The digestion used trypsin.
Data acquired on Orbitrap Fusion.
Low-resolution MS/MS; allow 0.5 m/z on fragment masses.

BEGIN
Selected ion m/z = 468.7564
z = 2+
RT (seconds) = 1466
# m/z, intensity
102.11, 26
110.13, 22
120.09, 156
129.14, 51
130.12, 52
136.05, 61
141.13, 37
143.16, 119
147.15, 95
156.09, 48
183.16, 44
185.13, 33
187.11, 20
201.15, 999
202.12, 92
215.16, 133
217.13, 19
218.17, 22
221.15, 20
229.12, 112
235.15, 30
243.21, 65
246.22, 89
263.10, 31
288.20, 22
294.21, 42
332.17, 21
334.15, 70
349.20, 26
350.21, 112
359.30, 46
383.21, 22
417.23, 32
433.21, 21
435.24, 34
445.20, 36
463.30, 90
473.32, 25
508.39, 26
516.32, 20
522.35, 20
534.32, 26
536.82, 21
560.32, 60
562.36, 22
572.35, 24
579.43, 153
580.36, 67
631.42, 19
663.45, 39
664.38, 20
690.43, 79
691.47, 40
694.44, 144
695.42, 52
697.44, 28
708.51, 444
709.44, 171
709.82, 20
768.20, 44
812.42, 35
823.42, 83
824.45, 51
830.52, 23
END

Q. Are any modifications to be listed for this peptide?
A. Nope.

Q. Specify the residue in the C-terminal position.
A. K, lysine.

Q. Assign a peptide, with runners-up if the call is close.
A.
* DIEGYLVK, firm

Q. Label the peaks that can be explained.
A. y1-H2O 129.14; y1-NH3 130.12; imm. Y 136.05; y1 147.15; a2 201.15; b2 229.12; y2 246.22; y3 359.30; y4 522.35; b5-H2O 560.32; y5-NH3 562.36; y5 579.43; y5 iso1 580.36; y6-H2O 690.43; y6 708.51; y6 iso1 709.44

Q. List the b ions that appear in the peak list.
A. b2.